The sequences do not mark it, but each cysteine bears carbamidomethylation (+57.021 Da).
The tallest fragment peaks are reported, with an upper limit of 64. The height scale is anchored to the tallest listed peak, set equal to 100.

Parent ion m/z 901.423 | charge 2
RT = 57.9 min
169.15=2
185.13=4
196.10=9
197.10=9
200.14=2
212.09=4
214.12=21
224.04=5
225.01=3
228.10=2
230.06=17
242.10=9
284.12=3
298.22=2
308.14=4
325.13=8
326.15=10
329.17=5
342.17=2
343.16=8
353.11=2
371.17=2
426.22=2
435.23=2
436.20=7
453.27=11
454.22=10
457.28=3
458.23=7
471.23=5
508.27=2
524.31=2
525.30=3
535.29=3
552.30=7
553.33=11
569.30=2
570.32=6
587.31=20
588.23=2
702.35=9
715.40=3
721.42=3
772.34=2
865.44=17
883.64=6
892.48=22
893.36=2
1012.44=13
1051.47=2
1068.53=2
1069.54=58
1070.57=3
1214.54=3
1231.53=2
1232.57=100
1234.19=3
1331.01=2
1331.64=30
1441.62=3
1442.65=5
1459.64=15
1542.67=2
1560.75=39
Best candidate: QITQVYGFYDECLR(+10.01) (confidence 0.99)
Monoisotopic mass: 1800.8380 Da; Matched intensity: 79%; Residues the ladder does not order: Q1-I2
Explained peaks:
- y9, 1232.57
- y8, 1069.54
- y12, 1560.75
- y10, 1331.64
- precursor-H2O 2+, 892.48
- a2, 214.12
- y4, 587.31
- y6, 865.44
- y11, 1459.64
- y7, 1012.44
- b4-H2O, 453.27
- b5-NH3, 553.33
- b3-NH3, 326.15
- b2, 242.10
- y5, 702.35
- b3-H2O, 325.13
- b3, 343.16
- y3, 458.23
- b5-H2O, 552.30
- b4, 471.23
- y11-NH3, 1442.65
- b2-H2O, 224.04
- y1, 185.13
- y11-H2O 2+, 721.42
- y8 isotope, 1070.57
- y8 2+, 535.29
- b6-H2O, 715.40
- y9-H2O, 1214.54
- y11-H2O, 1441.62
- y2, 298.22
- y8-H2O, 1051.47
- y12-H2O, 1542.67
- y4-H2O, 569.30
- y4 isotope, 588.23
- b7-H2O, 772.34

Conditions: The sample under study is from Homo sapiens. Sample details: strain: HEK293 Flp-In T-REx; material: whole cell lysate; medium: SILAC DMEM high glucose with 10% dialyzed FBS; time: 72 h after siRNA transfection; silac mix: TRABD siRNA versus non-targeting siRNA. The digestion used trypsin. Instrument and fragmentation method: Orbitrap Ascend, HCD. Fragments were measured at unit resolution, so match them within 0.5 m/z.